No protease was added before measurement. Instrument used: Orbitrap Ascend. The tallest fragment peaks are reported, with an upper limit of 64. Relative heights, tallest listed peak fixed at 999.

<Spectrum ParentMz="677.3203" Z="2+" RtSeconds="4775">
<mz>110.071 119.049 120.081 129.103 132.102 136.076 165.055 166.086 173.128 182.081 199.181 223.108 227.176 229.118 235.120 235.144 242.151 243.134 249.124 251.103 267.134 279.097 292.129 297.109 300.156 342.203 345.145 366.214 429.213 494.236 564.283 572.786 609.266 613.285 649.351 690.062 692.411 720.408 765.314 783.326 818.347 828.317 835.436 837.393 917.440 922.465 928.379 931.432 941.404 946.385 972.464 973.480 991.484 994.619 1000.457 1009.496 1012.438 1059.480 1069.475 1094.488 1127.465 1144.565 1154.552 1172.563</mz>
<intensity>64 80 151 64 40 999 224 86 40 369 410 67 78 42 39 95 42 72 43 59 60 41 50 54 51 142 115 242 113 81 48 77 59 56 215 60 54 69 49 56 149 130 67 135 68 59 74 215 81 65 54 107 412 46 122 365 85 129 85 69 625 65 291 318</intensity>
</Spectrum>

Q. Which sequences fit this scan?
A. LLDALGHDSSYY
Confidence: 99%
Other possibilities: none found

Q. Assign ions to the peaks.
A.
mz,ion
110.071,imm H
136.076,imm Y
182.081,y1
199.181,a2
223.108,internal SY-CO
227.176,b2
229.118,internal LD
242.151,internal ALG
251.103,internal SY
300.156,internal LDA
342.203,b3
345.145,y2
692.411,a7
720.408,b7
828.317,y7
835.436,b8
922.465,b9
941.404,y8
991.484,b10-H2O
1009.496,b10
1012.438,y9
1127.465,y10
1144.565,a11
1154.552,b11-H2O
1172.563,b11